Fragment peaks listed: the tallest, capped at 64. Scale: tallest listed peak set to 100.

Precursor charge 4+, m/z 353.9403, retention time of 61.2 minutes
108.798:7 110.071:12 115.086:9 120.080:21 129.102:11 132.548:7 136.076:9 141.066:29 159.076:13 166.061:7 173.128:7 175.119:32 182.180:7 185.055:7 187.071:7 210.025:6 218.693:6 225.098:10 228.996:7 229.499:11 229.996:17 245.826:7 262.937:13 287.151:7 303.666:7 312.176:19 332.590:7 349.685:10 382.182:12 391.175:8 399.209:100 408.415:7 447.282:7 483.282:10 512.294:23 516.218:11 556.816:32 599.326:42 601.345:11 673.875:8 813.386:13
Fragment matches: y1 +R (175.119); y2 +H (312.176); y3 +S (399.209); y4 +I (512.294); y5 +S (599.326); y8^2+ +RPL (483.282); y9^2+ +F (556.816); b2 +AD (187.071); y3-NH3 (382.182); a2 (159.076); prec-NH3^4+ (349.685); int SH (225.098); imm. H (110.071); imm. F (120.080)
Best candidate: ADNFRPLSISHR
Probability: 99%
Modifications: none
Molecular formula: C61H97N21O18
Precursor error: +0.0 ppm
Matched intensity: 58%
Cleavages seen: 8 of 11
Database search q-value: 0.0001
Neutral mass: 1411.732 Da
Order not shown by the fragments: A1-D2, R5-L7

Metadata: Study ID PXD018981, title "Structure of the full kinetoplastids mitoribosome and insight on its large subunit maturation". Species listed for the study: Leishmania tarentolae and Trypanosoma cruzi cruzi. Protease for the digest: trypsin. Spectra were acquired on Q Exactive.